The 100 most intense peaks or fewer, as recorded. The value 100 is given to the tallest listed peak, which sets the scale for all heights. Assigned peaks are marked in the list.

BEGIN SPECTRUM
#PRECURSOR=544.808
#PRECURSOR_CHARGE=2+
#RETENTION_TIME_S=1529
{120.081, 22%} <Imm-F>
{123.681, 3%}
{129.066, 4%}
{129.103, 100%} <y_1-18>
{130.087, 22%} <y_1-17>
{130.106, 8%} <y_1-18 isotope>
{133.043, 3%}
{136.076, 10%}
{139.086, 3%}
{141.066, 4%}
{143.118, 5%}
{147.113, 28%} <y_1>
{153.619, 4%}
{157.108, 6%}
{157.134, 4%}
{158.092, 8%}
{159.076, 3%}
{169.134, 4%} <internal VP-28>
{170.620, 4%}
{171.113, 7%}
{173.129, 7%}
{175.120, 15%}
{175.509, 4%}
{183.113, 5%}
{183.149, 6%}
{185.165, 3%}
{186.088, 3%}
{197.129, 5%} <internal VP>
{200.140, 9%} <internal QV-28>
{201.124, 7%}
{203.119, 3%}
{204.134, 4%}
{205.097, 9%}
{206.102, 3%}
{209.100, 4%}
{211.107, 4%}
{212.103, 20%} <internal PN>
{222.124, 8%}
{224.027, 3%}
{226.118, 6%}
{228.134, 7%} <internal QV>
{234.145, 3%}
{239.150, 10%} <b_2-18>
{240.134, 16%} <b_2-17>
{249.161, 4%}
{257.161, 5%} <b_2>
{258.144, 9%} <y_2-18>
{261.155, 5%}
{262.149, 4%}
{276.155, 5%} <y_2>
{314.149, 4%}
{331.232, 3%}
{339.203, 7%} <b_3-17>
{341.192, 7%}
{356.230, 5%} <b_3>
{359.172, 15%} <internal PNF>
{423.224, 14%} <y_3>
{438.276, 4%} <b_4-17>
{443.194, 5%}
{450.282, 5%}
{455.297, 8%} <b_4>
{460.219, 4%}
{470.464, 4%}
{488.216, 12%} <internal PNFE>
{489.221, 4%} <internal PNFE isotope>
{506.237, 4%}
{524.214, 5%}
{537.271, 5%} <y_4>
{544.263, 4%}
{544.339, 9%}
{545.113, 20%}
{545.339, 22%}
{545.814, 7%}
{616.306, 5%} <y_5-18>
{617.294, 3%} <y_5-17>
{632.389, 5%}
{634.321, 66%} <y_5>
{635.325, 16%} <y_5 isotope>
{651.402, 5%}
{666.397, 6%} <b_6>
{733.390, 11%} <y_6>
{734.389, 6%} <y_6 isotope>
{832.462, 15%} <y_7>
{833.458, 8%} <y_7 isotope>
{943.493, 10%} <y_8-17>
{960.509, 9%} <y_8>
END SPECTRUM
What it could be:
1. KQVVPNFEK, very high
Formula: C50H81N13O14 | Theoretical neutral mass: 1087.6026 Da | Intensity explained: 63%

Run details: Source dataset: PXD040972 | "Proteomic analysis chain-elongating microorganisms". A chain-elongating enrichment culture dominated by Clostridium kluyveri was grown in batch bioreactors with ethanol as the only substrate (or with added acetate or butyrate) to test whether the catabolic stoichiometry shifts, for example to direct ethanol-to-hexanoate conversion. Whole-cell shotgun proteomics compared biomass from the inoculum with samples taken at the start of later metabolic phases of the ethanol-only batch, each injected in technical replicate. Conditions of this sample: organism: Clostridium kluyveri-dominated enrichment culture; material: cell pellet; medium: mineral medium. Digestion enzyme: trypsin. For these measurements the instrument was Q Exactive and fragmentation was done by HCD.